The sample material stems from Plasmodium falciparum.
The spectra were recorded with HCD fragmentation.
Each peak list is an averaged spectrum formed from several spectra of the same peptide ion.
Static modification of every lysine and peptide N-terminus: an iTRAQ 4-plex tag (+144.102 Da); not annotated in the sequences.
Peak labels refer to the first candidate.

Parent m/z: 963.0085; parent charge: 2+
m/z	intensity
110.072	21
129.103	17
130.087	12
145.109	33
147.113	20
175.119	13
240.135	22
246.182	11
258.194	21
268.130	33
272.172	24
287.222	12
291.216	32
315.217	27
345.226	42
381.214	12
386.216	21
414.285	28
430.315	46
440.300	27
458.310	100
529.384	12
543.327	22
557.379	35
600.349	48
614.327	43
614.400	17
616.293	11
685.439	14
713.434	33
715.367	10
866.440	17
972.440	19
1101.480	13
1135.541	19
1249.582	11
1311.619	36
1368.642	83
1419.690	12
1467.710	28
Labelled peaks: 175.119 = y1 +R | 272.172 = y2 +P | 386.216 = y3 +N | 614.327 = y5 +VE | 972.440 = y8 +NED | 1101.480 = y9 +E | 1311.619 = y11 +PI | 1368.642 = y12 +G | 1467.710 = y13 +V | 258.194 = b1 +L | 345.226 = b2 +S | 458.310 = b3 +L | 557.379 = b4 +V | 614.400 = b5 +G | 440.300 = b3-H2O | 430.315 = a3 | 529.384 = a4 | 145.109 = intact tag
Proposed peptide: LSLVGPIENEDVENPR
Reliability: confident, 99%
Modifications: only the fixed ones
Monoisotopic mass: 1924.0024 Da
Share of listed intensity explained: 58%
Residues whose order the peaks leave open: P6-I7, N9-D11, V12-E13